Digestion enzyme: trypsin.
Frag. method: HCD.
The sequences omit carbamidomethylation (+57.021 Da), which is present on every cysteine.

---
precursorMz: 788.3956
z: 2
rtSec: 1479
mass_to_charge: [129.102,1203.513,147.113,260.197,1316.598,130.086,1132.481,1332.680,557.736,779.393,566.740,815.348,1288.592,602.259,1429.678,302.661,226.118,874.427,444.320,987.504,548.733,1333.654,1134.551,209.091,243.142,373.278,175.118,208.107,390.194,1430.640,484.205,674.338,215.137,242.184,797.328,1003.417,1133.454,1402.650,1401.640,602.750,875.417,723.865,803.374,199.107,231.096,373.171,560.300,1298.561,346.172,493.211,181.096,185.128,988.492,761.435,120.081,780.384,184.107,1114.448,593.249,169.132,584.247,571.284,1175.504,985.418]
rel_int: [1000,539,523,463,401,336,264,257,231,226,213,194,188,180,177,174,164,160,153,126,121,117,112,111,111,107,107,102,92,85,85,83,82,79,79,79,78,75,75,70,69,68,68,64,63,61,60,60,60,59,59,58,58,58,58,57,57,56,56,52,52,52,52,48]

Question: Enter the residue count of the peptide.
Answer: The peptide has 14 residues.

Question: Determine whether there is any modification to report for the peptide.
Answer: Modifications to report: none.

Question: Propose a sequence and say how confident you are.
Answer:
#1 ELGRDEDSTEALLK [99%]

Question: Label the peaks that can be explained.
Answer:
m/z 147.113: y1 +K
m/z 260.197: y2 +L
m/z 373.278: y3 +L
m/z 444.320: y4 +A
m/z 761.435: y7 +STE
m/z 1333.654: y12
m/z 723.865: y13²⁺ +L
m/z 571.284: b5
m/z 815.348: b7 +ED
m/z 1003.417: b9 +ST
m/z 1132.481: b10 +E
m/z 566.740: b10²⁺
m/z 1203.513: b11 +A
m/z 602.259: b11²⁺
m/z 1316.598: b12 +L
m/z 1429.678: b13 +L
m/z 129.102: y1-H2O
m/z 130.086: y1-NH3
m/z 242.184: y2-H2O
m/z 987.504: y9-H2O
m/z 988.492: y9-NH3
m/z 797.328: b7-H2O
m/z 985.418: b9-H2O
m/z 493.211: b9-H2O²⁺
m/z 1114.448: b10-H2O
m/z 557.736: b10-H2O²⁺
m/z 593.249: b11-H2O²⁺
m/z 215.137: a2
m/z 1288.592: a12
m/z 779.393: precursor-H2O²⁺
m/z 185.128: internal-AL
m/z 231.096: internal-TE